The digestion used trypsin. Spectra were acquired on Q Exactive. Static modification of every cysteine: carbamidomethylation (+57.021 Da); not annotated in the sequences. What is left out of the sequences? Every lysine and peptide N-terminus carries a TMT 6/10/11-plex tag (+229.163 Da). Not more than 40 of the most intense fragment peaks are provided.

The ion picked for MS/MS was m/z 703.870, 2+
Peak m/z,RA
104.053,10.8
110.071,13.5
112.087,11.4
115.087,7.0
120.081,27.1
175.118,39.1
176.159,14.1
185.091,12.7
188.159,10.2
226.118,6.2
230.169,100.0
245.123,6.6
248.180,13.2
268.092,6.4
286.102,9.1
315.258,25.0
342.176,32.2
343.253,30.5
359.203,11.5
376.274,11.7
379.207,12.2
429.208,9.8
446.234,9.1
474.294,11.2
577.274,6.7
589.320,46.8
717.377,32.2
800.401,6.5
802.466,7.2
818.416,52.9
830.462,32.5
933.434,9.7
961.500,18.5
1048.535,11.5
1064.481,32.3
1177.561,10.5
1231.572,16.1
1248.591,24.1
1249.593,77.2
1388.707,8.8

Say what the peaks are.
175.118: y_1, 359.203: y_3, 446.234: y_4, 577.274: y_5, 818.416: y_7, 933.434: y_8, 1064.481: y_9, 343.253: b_1, 474.294: b_2, 589.320: b_3, 717.377: b_4, 830.462: b_5, 961.500: b_6, 1048.535: b_7, 245.123: y_2-NH3, 342.176: y_3-NH3, 429.208: y_4-NH3, 800.401: y_7-H2O, 315.258: a_1, 802.466: a_5, 185.091: int SP, 104.053: imm(M), 112.087: imm(R-NH3), 230.169: intact tag

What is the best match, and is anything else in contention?
- IMDQLMSPSR | 0.99

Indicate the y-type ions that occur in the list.
y1, y3, y4, y5, y7, y8 and y9.

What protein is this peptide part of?
Metalloendopeptidase (NEMVEDRAFT_v1g172519, A7SNJ4), residues 15 to 24.